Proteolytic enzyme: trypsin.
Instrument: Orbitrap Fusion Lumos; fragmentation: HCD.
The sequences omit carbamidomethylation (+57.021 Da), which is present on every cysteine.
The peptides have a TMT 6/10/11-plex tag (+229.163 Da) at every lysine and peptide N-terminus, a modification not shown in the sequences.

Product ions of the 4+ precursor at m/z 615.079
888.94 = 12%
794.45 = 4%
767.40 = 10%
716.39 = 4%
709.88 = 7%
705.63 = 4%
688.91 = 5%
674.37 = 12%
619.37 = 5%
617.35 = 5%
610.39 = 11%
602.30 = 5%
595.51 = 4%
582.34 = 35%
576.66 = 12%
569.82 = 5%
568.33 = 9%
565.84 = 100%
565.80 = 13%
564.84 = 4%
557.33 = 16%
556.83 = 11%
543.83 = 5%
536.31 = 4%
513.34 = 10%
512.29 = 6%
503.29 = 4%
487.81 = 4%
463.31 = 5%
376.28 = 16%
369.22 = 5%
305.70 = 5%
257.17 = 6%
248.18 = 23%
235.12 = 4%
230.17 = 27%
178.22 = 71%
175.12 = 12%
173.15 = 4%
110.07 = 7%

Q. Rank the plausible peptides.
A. SNKQSTENADQDAPHK
Chance of being right: 99%

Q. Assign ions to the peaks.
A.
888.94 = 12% [b12(2+)]
794.45 = 4% [unknown]
767.40 = 10% [b10(2+)]
716.39 = 4% [unknown]
709.88 = 7% [b9(2+)]
705.63 = 4% [unknown]
688.91 = 5% [unknown]
674.37 = 12% [b8(2+)]
619.37 = 5% [unknown]
617.35 = 5% [b7(2+)]
610.39 = 11% [y3]
602.30 = 5% [unknown]
595.51 = 4% [unknown]
582.34 = 35% [unknown]
576.66 = 12% [unknown]
569.82 = 5% [unknown]
568.33 = 9% [unknown]
565.84 = 100% [unknown]
565.80 = 13% [unknown]
564.84 = 4% [unknown]
557.33 = 16% [unknown]
556.83 = 11% [unknown]
543.83 = 5% [unknown]
536.31 = 4% [unknown]
513.34 = 10% [y2]
512.29 = 6% [unknown]
503.29 = 4% [unknown]
487.81 = 4% [unknown]
463.31 = 5% [unknown]
376.28 = 16% [y1]
369.22 = 5% [unknown]
305.70 = 5% [y3(2+)]
257.17 = 6% [y2(2+)]
248.18 = 23% [unknown]
235.12 = 4% [unknown]
230.17 = 27% [cleaved tag]
178.22 = 71% [unknown]
175.12 = 12% [unknown]
173.15 = 4% [unknown]
110.07 = 7% [immonium H]